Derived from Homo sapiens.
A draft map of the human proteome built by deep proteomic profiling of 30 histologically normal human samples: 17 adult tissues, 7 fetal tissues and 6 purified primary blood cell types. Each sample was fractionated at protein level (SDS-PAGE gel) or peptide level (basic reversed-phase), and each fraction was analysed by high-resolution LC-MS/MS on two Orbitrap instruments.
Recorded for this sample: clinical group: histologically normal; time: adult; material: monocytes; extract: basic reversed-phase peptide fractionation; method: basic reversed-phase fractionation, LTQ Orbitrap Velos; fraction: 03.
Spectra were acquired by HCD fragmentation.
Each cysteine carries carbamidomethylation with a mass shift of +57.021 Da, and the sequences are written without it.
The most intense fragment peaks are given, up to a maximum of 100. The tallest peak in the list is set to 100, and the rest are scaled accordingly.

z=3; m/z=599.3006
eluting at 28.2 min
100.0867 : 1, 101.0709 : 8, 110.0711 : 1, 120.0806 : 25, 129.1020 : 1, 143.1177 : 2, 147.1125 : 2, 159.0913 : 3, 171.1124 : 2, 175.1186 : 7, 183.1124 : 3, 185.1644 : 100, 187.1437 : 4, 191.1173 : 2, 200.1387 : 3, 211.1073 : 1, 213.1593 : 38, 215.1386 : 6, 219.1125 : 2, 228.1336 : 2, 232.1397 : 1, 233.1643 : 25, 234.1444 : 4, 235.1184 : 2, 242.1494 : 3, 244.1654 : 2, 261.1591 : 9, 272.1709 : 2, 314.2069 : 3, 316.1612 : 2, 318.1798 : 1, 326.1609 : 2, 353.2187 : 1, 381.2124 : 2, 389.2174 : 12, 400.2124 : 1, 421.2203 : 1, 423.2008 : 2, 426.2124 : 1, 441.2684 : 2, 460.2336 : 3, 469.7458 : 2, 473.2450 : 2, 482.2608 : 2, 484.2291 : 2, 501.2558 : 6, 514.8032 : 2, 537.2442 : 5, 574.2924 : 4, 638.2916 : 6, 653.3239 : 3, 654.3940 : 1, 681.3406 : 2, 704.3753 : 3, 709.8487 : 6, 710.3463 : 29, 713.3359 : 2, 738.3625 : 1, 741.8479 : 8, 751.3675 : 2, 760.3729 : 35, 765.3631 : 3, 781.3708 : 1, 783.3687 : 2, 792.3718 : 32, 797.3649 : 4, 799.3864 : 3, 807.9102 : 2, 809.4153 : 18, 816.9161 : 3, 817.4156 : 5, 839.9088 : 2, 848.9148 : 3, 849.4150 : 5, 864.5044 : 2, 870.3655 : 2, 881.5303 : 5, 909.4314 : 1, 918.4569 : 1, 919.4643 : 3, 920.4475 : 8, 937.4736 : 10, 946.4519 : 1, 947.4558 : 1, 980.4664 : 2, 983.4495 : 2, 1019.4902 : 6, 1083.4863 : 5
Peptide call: VLTGWRPGSGFTNTM[+15.9949]R
P(correct): 99%
Modifications: oxidation on M15 | Monoisotopic mass: 1794.8835 Da | Precursor mass error: -2.0 ppm | Backbone bonds with an ion: 9 of 15 | Protein: Pyruvate kinase PKM (PKM, P14618) | Order not shown by the fragments: W5-R6, P7-F11, T14-M15
Labelled peaks: 175.1186 [y1]; 423.2008 [y3]; 537.2442 [y4]; 638.2916 [y5]; 1083.4863 [y10]; 713.3359 [y12^2]; 741.8479 [y13^2]; 792.3718 [y14^2]; 848.9148 [y15^2]; 213.1593 [b2]; 314.2069 [b3]; 473.2450 [y4-CH4SO]; 574.2924 [y5-CH4SO]; 1019.4902 [y10-CH4SO]; 681.3406 [y12-CH4SO^2]; 709.8487 [y13-CH4SO^2]; 760.3729 [y14-CH4SO^2]; 783.3687 [y14-H2O^2]; 816.9161 [y15-CH4SO^2]; 839.9088 [y15-H2O^2]; 353.2187 [b4-H2O]; 185.1644 [a2]; 187.1437 [int. LT-CO]; 215.1386 [int. LT]; 501.2558 [int. TGWR]; 120.0806 [immonium F]; 159.0913 [immonium W]; 817.4156 [y15-CH4SO^2 M+1]; 849.4150 [y15^2 M+1]